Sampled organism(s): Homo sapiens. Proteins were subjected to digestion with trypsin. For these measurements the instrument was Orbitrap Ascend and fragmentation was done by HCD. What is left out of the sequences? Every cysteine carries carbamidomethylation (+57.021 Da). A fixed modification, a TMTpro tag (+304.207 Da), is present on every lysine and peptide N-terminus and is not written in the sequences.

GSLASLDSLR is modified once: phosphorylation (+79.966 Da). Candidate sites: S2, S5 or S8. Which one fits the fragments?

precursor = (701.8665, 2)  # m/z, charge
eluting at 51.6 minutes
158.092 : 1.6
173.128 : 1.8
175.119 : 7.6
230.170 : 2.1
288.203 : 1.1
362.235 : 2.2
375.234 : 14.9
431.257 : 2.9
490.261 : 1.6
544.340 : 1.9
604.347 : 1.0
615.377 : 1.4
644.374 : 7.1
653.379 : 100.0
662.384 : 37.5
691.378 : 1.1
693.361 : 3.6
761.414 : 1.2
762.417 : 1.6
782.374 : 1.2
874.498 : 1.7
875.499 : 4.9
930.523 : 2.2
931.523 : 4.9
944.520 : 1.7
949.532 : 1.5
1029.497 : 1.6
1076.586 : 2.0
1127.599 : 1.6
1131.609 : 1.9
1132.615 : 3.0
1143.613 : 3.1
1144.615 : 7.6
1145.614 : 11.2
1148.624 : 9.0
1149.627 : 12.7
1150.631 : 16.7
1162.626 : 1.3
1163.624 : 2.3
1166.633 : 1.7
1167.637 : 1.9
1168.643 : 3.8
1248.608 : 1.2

Compatible with y7 at 761.414 and y8 at 874.498: S2. Not compatible: S5. y3 at 375.234, y4 at 490.261 and y8 at 874.498 can be matched with the modification on S2, but not with it on S8. The peptide is GS(ph)LASLDSLR, with the modification on S2.

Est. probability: 99%
Labelled peaks: 375.23: y3 | 175.12: y1 | 431.26: b2-H3PO4 | 930.52: b7-H3PO4 | 362.24: b1 | 544.34: b3-H3PO4 | 874.50: y8 | 490.26: y4 | 158.09: y1-NH3 | 615.38: b4-H3PO4 | 761.41: y7 | 782.37: b5-H2O | 288.20: y2